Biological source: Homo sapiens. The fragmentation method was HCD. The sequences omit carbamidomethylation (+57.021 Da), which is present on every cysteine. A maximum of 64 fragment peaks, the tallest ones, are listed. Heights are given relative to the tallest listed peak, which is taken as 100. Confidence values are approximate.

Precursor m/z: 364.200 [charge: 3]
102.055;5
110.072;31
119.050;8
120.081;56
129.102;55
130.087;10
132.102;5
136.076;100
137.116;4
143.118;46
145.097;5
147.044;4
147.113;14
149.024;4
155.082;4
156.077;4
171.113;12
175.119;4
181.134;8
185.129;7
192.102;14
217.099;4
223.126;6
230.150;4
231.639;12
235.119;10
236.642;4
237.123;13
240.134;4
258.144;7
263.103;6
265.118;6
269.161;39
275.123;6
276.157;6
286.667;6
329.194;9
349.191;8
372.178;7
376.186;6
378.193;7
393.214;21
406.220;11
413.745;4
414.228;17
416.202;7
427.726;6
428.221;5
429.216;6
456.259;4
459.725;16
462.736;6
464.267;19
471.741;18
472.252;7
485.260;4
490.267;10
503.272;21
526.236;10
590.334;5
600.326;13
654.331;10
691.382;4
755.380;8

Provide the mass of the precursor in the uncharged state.
Using (m/z − 1.00728) × 3, the mass is 1089.578 Da.

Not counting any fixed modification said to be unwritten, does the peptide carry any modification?
Yes, it has deamidation on Q8.

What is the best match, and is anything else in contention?
YTRPTPVQ(deam)K
Assignment confidence: 0.90

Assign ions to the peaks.
y1-H2O 129.102
y1-NH3 130.087
imm(Y) 136.076
y1 147.113
y4++ 236.642
a2 237.123
y2-H2O 258.144
b2 265.118
y2 276.157
y7++ 413.745
int. TRPT 456.259
y8++ 464.267

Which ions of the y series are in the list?
y1, y2, y4, y7 and y8.